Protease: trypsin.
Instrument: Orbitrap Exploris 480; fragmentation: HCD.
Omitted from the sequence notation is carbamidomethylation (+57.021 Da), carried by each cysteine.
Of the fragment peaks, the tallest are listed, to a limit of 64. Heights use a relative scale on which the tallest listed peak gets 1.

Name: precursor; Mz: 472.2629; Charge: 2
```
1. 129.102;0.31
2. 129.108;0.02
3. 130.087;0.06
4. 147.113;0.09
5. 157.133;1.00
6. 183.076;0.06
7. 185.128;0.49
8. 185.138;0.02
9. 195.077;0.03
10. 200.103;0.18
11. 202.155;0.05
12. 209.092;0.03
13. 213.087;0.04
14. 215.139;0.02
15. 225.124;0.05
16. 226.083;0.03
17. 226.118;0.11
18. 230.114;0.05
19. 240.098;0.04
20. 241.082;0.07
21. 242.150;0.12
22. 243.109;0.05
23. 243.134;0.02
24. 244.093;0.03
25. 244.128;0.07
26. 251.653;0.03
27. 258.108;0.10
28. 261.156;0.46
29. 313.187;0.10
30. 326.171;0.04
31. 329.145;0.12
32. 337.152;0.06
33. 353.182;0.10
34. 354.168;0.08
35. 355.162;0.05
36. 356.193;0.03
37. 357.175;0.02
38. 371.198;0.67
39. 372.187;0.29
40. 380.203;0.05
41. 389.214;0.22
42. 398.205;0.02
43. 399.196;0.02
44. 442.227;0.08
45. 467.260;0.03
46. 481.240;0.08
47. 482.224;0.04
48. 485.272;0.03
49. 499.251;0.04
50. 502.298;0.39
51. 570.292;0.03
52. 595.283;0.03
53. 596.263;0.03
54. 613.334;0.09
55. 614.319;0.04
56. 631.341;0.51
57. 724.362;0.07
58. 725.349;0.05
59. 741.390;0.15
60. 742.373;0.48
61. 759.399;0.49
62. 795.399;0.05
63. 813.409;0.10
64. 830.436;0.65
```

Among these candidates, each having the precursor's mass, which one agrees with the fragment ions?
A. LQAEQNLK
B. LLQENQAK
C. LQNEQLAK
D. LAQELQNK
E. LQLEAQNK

Pick D, LAQELQNK.

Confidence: almost certain
Marked peaks: y1-H2O (129.102) | y1-NH3 (130.087) | y1 (147.113) | a2 (157.133) | b2 (185.128) | internal AQ (200.103) | internal EL-CO (215.139) | internal EL-H2O (225.124) | internal QE-CO (230.114) | internal QE-H2O (240.098) | internal LQ (242.150) | internal QN (243.109) | internal EL (243.134) | y2-NH3 (244.128) | y4²⁺ (251.653) | internal QE (258.108) | y2 (261.156) | b3 (313.187) | internal AQE (329.145) | internal LQN (356.193) | y6-H2O²⁺ (371.198) | y3-NH3 (372.187) | y6²⁺ (380.203) | y3 (389.214) | b4 (442.227) | y4-NH3 (485.272) | internal QELQ (499.251) | y4 (502.298) | y5-H2O (613.334) | y5-NH3 (614.319) | y5 (631.341) | y6-H2O (741.390) | y6-NH3 (742.373) | y6 (759.399) | y7-NH3 (813.409) | y7 (830.436)